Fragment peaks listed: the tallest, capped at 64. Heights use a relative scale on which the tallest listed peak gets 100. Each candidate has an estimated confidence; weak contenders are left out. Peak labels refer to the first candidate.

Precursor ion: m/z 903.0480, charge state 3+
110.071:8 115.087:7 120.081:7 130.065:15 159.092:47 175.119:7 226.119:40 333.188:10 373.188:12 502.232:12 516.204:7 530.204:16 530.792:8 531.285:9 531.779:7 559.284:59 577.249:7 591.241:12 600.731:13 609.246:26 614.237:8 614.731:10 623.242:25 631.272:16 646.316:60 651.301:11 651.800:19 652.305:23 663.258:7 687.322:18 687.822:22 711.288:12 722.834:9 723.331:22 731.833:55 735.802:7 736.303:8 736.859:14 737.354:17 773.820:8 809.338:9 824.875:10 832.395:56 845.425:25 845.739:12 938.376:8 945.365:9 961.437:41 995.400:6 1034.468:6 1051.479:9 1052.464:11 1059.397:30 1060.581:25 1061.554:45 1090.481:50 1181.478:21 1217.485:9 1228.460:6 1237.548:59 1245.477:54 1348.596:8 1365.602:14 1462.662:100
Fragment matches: 110.071 [H immonium] | 120.081 [F immonium] | 159.092 [W immonium] | 175.119 [y1] | 226.119 [int(PQ)] | 333.188 [y3] | 373.188 [int(PQF)] | 502.232 [int(PQFE)] | 530.204 [b10++] | 559.284 [y5] | 614.237 [b11-H2O++] | 614.731 [b11-NH3++] | 623.242 [b11++] | 631.272 [int(PQFEE)] | 646.316 [y6] | 663.258 [b12-NH3++] | 711.288 [b7] | 722.834 [y12-H2O++] | 731.833 [y12++] | 735.802 [b13++] | 736.303 [b13++ M+1] | 809.338 [b14++] | 824.875 [y13++] | 832.395 [y7] | 938.376 [b16++] | 945.365 [b9] | 961.437 [y8] | 995.400 [b10-CH4SO] | 1059.397 [b10] | 1090.481 [y9] | 1181.478 [b11-CH4SO] | 1217.485 [a11] | 1228.460 [b11-NH3] | 1237.548 [y10] | 1245.477 [b11] | 1365.602 [y11] | 1462.662 [y12]
Putative peptide: NTHGPGM(ox)SM(ox)NWPQFEEWSPEASR [secure]

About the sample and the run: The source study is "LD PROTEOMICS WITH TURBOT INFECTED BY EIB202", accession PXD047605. The sample originates from Scophthalmus maximus. The sample: material: liver lipid droplets; time: 48 hours post-injection; treatment: PBS injection (control). Digestion of the proteins employed trypsin. Instrument: Q Exactive HF (fragmentation by HCD).